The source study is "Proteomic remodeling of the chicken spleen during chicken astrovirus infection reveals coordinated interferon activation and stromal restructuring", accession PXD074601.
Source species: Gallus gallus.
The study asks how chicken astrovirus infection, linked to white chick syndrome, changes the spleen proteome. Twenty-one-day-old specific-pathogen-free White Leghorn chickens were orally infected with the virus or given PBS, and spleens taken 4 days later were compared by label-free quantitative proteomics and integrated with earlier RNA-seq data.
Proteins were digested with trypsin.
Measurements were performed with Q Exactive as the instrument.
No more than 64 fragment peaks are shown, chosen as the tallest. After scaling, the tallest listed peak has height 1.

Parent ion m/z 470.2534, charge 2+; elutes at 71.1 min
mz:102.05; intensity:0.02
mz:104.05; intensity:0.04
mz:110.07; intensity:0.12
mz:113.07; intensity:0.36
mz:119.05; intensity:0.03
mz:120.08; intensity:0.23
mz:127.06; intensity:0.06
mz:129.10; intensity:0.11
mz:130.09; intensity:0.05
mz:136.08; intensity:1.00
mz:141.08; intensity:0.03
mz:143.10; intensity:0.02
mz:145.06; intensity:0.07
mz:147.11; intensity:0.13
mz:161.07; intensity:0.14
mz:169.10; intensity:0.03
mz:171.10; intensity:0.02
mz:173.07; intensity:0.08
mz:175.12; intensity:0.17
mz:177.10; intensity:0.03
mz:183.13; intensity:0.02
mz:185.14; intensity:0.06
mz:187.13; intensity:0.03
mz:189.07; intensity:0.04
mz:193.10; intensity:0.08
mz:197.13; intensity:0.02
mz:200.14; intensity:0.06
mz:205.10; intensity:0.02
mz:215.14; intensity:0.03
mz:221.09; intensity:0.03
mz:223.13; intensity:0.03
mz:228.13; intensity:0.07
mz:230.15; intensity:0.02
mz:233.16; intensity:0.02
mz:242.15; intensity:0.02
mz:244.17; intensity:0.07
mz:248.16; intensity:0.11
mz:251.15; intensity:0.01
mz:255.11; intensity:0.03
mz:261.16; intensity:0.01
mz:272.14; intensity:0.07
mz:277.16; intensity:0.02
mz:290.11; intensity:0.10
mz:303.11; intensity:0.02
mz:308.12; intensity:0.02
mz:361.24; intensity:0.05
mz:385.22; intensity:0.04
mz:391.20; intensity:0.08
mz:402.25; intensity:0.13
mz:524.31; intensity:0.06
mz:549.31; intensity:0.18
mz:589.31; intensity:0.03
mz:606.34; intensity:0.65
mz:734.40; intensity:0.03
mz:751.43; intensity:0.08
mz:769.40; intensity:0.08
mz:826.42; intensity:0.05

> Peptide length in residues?
8 residues in total.

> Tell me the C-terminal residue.
K, lysine.

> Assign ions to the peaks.
immonium M at 104.05 | y1-NH3+ at 130.09 | immonium Y at 136.08 | a2+ at 161.07 | b2+ at 189.07 | y2-H2O+ at 230.15 | y2+ at 248.16 | b3+ at 303.11 | y3+ at 361.24 | int(NLY) at 391.20 | y4+ at 524.31 | y6-NH3+ at 734.40 | y6+ at 751.43

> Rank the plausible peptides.
GMNLYLTK
ID confidence: firm

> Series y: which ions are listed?
y2, y3, y4 and y6.

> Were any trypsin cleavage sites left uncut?
None were missed.

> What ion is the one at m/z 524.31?
m/z 524.31 is assigned as y4+, that is, the last 4 residues (YLTK), charge 1+.

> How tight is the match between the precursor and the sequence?
Calculation gives m/z 470.2520, hence an error of +2.9 ppm.